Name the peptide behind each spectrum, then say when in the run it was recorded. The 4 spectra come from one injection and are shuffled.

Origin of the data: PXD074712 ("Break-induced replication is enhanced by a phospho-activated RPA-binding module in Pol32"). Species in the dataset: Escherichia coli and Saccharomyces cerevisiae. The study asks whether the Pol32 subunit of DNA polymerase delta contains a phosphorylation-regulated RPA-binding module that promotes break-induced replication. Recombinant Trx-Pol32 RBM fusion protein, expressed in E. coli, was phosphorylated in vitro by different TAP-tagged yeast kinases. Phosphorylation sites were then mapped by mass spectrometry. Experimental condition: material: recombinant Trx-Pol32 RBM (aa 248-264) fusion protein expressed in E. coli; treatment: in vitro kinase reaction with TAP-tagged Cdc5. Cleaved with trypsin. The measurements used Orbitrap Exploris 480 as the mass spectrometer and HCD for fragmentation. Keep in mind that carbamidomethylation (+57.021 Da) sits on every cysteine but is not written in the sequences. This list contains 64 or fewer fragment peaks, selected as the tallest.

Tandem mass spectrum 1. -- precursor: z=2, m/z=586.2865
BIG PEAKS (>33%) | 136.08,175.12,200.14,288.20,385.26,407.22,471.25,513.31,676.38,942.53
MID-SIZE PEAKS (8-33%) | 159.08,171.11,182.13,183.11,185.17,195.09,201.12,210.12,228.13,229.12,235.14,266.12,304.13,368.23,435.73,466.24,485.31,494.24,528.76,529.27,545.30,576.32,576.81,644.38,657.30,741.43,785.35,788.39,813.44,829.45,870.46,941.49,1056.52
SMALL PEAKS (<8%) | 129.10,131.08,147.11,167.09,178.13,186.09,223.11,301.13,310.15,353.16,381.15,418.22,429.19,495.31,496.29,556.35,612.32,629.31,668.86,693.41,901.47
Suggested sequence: DGEEPLNELR
Match confidence: 90%
Lower-ranked matches: n/a
Assignments: 175.12: y1, 288.20: y2, 435.73: y7^2, 528.76: y9^2, 529.27: y9^2 13C, 644.38: y5, 741.43: y6, 870.46: y7, 1056.52: y9
Elution time: 31.3 minutes

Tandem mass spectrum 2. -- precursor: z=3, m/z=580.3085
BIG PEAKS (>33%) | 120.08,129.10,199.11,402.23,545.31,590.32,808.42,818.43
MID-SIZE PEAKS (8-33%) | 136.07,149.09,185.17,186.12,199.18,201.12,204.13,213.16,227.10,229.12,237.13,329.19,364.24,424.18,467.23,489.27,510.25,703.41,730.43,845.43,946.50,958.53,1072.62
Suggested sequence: VHCLALGGIDLTSPTGK
Match confidence: 99%
Lower-ranked matches: n/a
Assignments: 129.10: y1-H2O, 186.12: y2-H2O, 204.13: y2, 237.13: b2, 402.23: y4, 489.27: y5, 510.25: b4, 590.32: y6, 703.41: y7, 808.42: b8, 818.43: y8
Elution time: 37.6 minutes

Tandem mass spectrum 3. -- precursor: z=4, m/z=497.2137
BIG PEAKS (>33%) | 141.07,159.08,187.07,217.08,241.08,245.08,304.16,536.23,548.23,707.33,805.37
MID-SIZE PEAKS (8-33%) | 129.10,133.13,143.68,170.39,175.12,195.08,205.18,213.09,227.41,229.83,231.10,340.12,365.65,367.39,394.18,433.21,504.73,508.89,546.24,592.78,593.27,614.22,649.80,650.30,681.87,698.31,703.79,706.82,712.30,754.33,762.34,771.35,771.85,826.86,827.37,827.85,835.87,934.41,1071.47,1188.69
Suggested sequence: ADEEENNLHEEKDEER
Match confidence: 99%
Lower-ranked matches: n/a
Assignments: 159.08: a2, 175.12: y1, 187.07: b2, 217.08: int DE-CO, 245.08: int DE, 304.16: y2, 394.18: y6-H2O^2, 433.21: y3, 536.23: y8^2, 548.23: y4, 592.78: y9^2, 649.80: y10^2, 698.31: y11-NH3^2, 762.34: y12-H2O^2, 771.35: y12^2, 771.85: y12^2 13C, 805.37: y6, 826.86: y13-H2O^2, 827.37: y13-H2O^2 13C, 835.87: y13^2, 934.41: y7, 1071.47: y8
Elution time: 13.6 minutes

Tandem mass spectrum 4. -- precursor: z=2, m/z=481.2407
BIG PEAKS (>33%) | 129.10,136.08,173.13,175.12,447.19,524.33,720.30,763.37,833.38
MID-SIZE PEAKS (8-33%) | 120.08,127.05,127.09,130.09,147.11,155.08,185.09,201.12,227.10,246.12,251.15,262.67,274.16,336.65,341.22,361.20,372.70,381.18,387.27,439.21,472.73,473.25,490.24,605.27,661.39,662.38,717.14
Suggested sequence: KLDDEWR
Match confidence: 99%
Lower-ranked matches: n/a
Assignments: 175.12: y1, 361.20: y2, 472.73: precursor-NH3^2, 490.24: y3, 605.27: y4, 720.30: y5, 833.38: y6
Elution time: 20.2 minutes